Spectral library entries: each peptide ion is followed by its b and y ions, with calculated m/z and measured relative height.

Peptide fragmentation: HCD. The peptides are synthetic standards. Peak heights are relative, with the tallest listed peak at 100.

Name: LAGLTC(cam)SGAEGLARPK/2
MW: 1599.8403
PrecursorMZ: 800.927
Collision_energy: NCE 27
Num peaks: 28
147.1128 4 y1
185.1284 12 b2
242.1499 41 b3
244.1656 28 y2
355.2340 13 b4
400.2667 17 y3
456.2816 10 b5
471.3038 19 y4
573.2902 10 y11 2+
616.3123 5 b6
623.8141 42 y12 2+
641.4093 36 y6
679.3483 21 b14 2+
680.3561 18 y13 2+
703.3444 6 b7
708.8668 100 y14 2+
744.3854 41 y15 2+
770.4519 23 y7
831.4029 4 b9
841.4890 15 y8
898.5105 42 y9
960.4455 11 b10
985.5425 41 y10
1017.4670 6 b11
1145.5731 64 y11
1246.6208 83 y12
1357.6892 25 b14
1416.7263 8 y14

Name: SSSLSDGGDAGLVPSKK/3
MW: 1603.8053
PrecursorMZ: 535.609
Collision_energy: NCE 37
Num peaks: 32
147.1128 4 y1
175.0713 17 b2
230.1499 4 y4 2+
262.1034 4 b3
275.2078 8 y2
279.6841 1 y5 2+
362.2398 8 y3
364.7369 1 y7 2+
375.1874 1 b4
400.2554 2 y8 2+
457.7689 1 y9 2+
459.2926 100 y4
462.2195 1 b5
486.2797 1 y10 2+
514.7904 4 y11 2+
558.3610 17 y5
572.3038 3 y12 2+
577.2464 1 b6
615.8199 7 y13 2+
671.4450 4 y6
691.2893 1 b8
715.8779 1 y15 2+
728.4665 14 y7
759.3939 1 y16 2+
799.5036 8 y8
806.3163 1 b9
914.5306 3 y9
934.3748 1 b11
971.5520 2 y10
1028.5735 5 y11
1143.6005 2 y12
1230.6324 4 y13

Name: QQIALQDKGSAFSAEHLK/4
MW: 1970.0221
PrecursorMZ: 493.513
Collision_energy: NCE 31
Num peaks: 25
147.1128 17 y1
199.1315 2 y3 2+
257.1244 11 b2
260.1969 17 y2
299.1714 11 y5 2+
342.6874 27 y6 2+
370.2085 10 b3
397.2558 25 y3
416.2216 10 y7 2+
441.2456 3 b4
473.2405 2 y13 3+
510.9352 3 y14 3+
526.2984 32 y4
535.2855 2 b10 2+
587.8144 13 y11 2+
597.3355 48 y5
645.3279 12 y12 2+
684.3675 100 y6
709.3572 19 y13 2+
765.8992 17 y14 2+
801.4177 19 y15 2+
831.4359 14 y7
902.4730 6 y8
989.5051 3 y9
1046.5265 11 y10

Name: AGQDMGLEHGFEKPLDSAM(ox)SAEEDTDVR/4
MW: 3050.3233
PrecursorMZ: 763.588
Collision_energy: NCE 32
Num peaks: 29
129.0659 27 b2
175.1190 21 y1
257.1244 13 b3
274.1874 100 y2
372.1514 14 b4
389.2143 10 y3
490.2620 27 y4
503.1919 5 b5
584.7430 3 y10 2+
605.2889 39 y5
730.3261 4 b21 3+
734.3315 55 y6
750.6708 4 y20 3+
826.3594 6 y15 2+
831.3797 4 y22 3+
850.3868 6 y23 3+
863.3741 84 y7
890.4069 7 y16 2+
894.0670 4 y24 3+
906.9147 5 b17 2+
932.4094 15 y25 3+
934.4113 24 y8
942.4332 15 b18 2+
994.1027 4 y27 3+
1015.9509 7 b19 2+
1021.4432 32 y9
1059.4669 4 b20 2+
1168.4786 6 y10
1272.5314 8 b12

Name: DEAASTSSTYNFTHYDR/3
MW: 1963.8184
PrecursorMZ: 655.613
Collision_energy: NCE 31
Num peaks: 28
175.1190 13 y1
245.0768 100 b2
290.1459 6 y2
295.6377 1 y4 2+
316.1139 50 b3
387.1510 10 b4
419.6957 1 y6 2+
453.2092 16 y3
474.1831 2 b5
476.7172 3 y7 2+
558.2489 5 y8 2+
590.2681 21 y4
608.7727 8 y9 2+
652.2888 13 y10 2+
691.3158 25 y5
695.8047 19 y11 2+
746.3286 13 y12 2+
789.8446 20 y13 2+
825.3632 10 y14 2+
838.3842 18 y6
860.8817 8 y15 2+
952.4272 30 y7
1115.4905 22 y8
1216.5382 13 y9
1303.5702 11 y10
1390.6022 10 y11
1491.6499 1 y12
1578.6819 1 y13

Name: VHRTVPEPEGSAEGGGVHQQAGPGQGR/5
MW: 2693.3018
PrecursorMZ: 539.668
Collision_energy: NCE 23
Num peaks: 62
175.1190 1 y1
232.1404 2 y2
237.1346 2 b2
257.6403 36 y5 2+
286.1510 12 y6 2+
297.1795 2 b5 2+
321.6695 2 y7 2+
345.7059 1 b6 2+
349.1857 2 b9 3+
360.1990 2 y3
393.2357 1 b3
397.2035 4 b11 3+
397.8708 2 y12 3+
410.2272 8 b7 2+
416.8779 3 y13 3+
417.2205 10 y4
420.8826 2 b12 3+
435.8851 10 y14 3+
449.7281 1 y9 2+
458.7536 4 b8 2+
463.8968 9 b13 3+
478.8993 5 y15 3+
482.9039 4 b14 3+
494.2834 1 b4
501.9111 2 b15 3+
502.5783 7 y16 3+
514.2732 35 y5
518.2576 5 y10 2+
520.9182 1 b16 3+
523.2749 12 b9 2+
531.5890 1 y17 3+
550.5961 1 y18 3+
551.7856 19 b10 2+
567.7917 2 y11 2+
571.2947 16 y6
593.3518 9 b5
595.3016 40 b11 2+
596.3025 17 y12 2+
599.6273 1 b18 3+
624.8132 22 y13 2+
625.9612 5 y20 3+
630.8202 43 b12 2+
642.3135 5 b19 3+
642.3318 5 y7
653.3240 100 y14 2+
684.9997 11 b20 3+
695.3415 14 b13 2+
701.3264 1 y22 3+
708.6788 3 b21 3+
717.8453 28 y15 2+
723.8522 3 b14 2+
727.6859 8 b22 3+
752.3630 1 b15 2+
753.3638 5 y16 2+
770.3904 1 y8
780.8737 1 b16 2+
819.4471 7 b7
825.3906 1 y18 2+
830.4079 1 b17 2+
898.4490 1 y9
1045.5425 1 b9
1102.5640 1 b10

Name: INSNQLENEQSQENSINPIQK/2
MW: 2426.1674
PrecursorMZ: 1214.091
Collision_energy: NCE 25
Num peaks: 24
147.1128 4 y1
275.1714 20 y2
429.2092 4 b4
485.3082 100 y4
557.2678 19 b5
599.3511 62 y5
670.3519 11 b6
712.4352 8 y6
799.3945 9 b7
799.4672 14 y7
913.4374 6 b8
913.5101 18 y8
1042.5527 17 y9
1100.5275 5 y19 2+
1157.5490 7 y20 2+
1170.5386 8 b10
1257.6433 28 y11
1385.7019 18 y12
1514.7445 16 y13
1628.7875 25 y14
1757.8301 21 y15
1828.8308 5 b16
1870.9141 9 y16
1942.8737 12 b17

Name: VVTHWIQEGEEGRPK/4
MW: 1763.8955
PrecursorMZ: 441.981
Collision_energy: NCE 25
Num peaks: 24
147.1128 3 y1
199.1441 14 b2
229.1477 4 y4 2+
244.1656 8 y2
293.6690 5 y5 2+
358.1903 2 y6 2+
386.7010 12 y7 2+
432.7400 6 b7 2+
437.2507 2 b4
451.2223 11 y8 2+
457.2881 14 y4
489.2443 23 y12 3+
515.2516 10 y9 2+
522.9268 100 y13 3+
555.9496 73 y14 3+
571.7936 8 y10 2+
586.3307 17 y5
623.3300 6 b5
664.8333 25 y11 2+
715.3734 5 y6
733.3628 7 y12 2+
736.4141 4 b6
772.3948 10 y7
901.4374 5 y8

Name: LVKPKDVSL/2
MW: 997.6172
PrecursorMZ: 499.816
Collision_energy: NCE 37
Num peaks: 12
132.1019 37 y1
213.1598 17 b2
219.1339 49 y2
341.2183 3 b6 2+
393.7396 5 y7 2+
561.3243 16 y5
658.3770 100 y6
681.4294 7 b6
780.4978 4 b7
786.4720 56 y7
867.5298 5 b8
885.5404 7 y8

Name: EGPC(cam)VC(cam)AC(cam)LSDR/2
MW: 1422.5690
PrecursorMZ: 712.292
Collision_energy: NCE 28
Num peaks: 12
175.1190 22 y1
290.1459 2 y2
377.1779 10 y3
444.1548 3 b4
490.2620 7 y4
619.2598 57 y10 2+
647.7705 3 y11 2+
650.2927 18 y5
721.3298 25 y6
881.3604 100 y7
980.4288 24 y8
1140.4595 10 y9

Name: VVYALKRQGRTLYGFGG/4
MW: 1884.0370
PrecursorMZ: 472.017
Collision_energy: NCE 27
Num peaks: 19
133.0608 60 y2
199.1441 26 b2
280.1292 3 y3
362.2074 2 b3
433.2445 1 b4
462.6174 1 b12 3+
508.3060 1 b9 2+
516.9718 2 b13 3+
535.9790 49 b14 3+
562.9740 5 y15 3+
585.0018 9 b15 3+
595.9968 3 y16 3+
604.0089 13 b16 3+
693.4224 2 b12 2+
726.9072 1 y13 2+
762.4257 1 y14 2+
774.9541 1 b13 2+
803.4648 100 b14 2+
876.9990 1 b15 2+